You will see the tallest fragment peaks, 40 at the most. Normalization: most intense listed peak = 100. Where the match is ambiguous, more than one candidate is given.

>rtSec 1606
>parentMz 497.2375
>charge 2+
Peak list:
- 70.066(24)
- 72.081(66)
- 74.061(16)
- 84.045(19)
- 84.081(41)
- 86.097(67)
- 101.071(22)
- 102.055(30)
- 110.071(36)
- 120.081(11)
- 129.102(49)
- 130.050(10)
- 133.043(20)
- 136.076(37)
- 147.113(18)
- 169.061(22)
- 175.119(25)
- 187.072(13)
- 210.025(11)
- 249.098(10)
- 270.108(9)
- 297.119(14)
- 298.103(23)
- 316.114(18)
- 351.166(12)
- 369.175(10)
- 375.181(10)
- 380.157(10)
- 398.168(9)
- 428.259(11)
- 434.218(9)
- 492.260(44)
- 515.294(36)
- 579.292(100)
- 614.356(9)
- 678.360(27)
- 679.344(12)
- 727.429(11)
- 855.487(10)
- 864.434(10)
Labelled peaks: 72.081 [imm(V)], 84.045 [imm(E-H2O)], 86.097 [imm(L/I)], 102.055 [a1], 169.061 [b2-H2O], 175.119 [y1], 187.072 [b2], 298.103 [b3-H2O], 316.114 [b3], 428.259 [y4-CH4SO], 492.260 [y4], 515.294 [y5-CH4SO], 579.292 [y5], 678.360 [y6]
Proposed peptides:
#1 EGEVSGLM(ox)R - 99%
Modifications: oxidation on M8
Molecular formula: C39H68N12O16S
Calculated monoisotopic mass: 992.4597 Da
Error: +0.8 ppm
Intensity explained: 53%
Source protein: Transcription intermediary factor 1-beta (TRIM28, Q13263)
Organism: Homo sapiens
Neutral mass: 992.460 Da
Cleavage: one end was not made by the enzyme
Stretches of unproven order: E1-G2, G6-M8

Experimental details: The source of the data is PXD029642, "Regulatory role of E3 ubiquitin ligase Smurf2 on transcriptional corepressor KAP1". The sample analysed here came from Homo sapiens. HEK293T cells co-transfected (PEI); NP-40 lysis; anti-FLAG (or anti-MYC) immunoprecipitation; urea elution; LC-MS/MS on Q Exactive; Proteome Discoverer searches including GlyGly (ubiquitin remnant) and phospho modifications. Sample conditions: strain: HEK293T; material: cells; genotype: FLAG-KAP1 overexpression. Peptides were produced with trypsin as the protease. The peptide ions were fragmented by HCD; the mass spectrometer was Q Exactive.